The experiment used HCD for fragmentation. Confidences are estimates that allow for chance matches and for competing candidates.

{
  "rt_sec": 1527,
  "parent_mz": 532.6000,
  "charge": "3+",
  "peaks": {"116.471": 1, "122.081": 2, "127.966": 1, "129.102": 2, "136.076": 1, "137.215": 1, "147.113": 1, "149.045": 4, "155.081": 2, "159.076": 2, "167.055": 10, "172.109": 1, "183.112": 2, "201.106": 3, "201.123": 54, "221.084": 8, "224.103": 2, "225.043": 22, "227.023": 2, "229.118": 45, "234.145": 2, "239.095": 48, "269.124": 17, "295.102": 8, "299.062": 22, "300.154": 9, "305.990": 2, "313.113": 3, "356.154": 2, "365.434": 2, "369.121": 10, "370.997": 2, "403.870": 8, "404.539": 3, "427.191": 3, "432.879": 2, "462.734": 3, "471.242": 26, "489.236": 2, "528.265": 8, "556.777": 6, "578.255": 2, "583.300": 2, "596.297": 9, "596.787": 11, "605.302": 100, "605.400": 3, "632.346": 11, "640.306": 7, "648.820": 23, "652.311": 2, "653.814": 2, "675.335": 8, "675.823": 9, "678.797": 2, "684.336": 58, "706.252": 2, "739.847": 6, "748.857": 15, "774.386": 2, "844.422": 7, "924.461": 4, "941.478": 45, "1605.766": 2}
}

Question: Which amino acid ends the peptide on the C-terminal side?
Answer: K, lysine.

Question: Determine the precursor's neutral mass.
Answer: 1594.778 Da, found by subtracting 1.00728 from the m/z and multiplying the difference by 3.

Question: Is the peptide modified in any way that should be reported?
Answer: No, there is none to report.

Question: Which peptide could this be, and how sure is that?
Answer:
- VEASPGNPPDRQNSK - 0.99

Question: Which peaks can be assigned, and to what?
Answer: 605.302 -> y11²⁺ | 684.336 -> y13²⁺ | 201.123 -> a2 | 941.478 -> y8 | 229.118 -> b2 | 471.242 -> y8²⁺ | 648.820 -> y12²⁺ | 269.124 -> int. PGN | 748.857 -> y14²⁺ | 596.787 -> y11-NH3²⁺ | 632.346 -> y5 | 596.297 -> y11-H2O²⁺ | 675.823 -> y13-NH3²⁺ | 300.154 -> b3 | 528.265 -> y9²⁺ | 675.335 -> y13-H2O²⁺ | 640.306 -> y12-NH3²⁺ | 844.422 -> y7 | 556.777 -> y10²⁺ | 739.847 -> y14-H2O²⁺ | 462.734 -> y8-NH3²⁺ | 234.145 -> y2 | 129.102 -> y1-H2O | 356.154 -> int. SPGN | 432.879 -> y12³⁺ | 155.081 -> int. PG | 578.255 -> int. PGNPPD | 159.076 -> int. AS | 147.113 -> y1